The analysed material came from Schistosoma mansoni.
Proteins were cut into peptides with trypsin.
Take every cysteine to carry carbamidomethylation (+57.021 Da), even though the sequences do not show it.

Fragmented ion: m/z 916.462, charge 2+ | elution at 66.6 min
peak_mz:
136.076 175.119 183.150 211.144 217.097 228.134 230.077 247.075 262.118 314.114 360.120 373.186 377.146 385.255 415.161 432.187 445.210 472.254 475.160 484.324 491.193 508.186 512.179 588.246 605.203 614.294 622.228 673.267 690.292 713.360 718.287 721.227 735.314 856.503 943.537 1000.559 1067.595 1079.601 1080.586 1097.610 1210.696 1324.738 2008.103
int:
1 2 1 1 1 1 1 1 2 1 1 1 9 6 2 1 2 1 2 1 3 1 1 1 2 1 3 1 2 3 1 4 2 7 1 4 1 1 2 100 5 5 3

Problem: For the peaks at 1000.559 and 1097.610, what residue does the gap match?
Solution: The gap is 97.051, which matches proline (P), residue mass 97.053.

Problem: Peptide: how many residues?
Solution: Residue count: 16.

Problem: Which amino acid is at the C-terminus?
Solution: Arginine, i.e. R.

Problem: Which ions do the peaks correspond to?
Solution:
175.119 → y1
183.150 → internal IP-28
211.144 → internal IP
228.134 → internal NI
230.077 → internal ND
247.075 → internal DM
262.118 → b2
360.120 → b3-17
373.186 → internal PFQ
377.146 → b3
385.255 → y3
472.254 → internal PFQV
475.160 → internal NDMN
484.324 → y4
508.186 → b4
605.203 → b5-17
614.294 → internal PGSPFQ
622.228 → b5
718.287 → b6-17
735.314 → b6
856.503 → y7
943.537 → y8
1000.559 → y9
1079.601 → y10-18
1080.586 → y10-17
1097.610 → y10
1210.696 → y11
1324.738 → y12

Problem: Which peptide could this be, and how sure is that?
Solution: FNDMNIPGSPFQVPIR - 99%

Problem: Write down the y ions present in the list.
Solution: y1, y3, y4, y7, y8, y9, y10, y11 and y12.

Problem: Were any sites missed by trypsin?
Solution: There are none.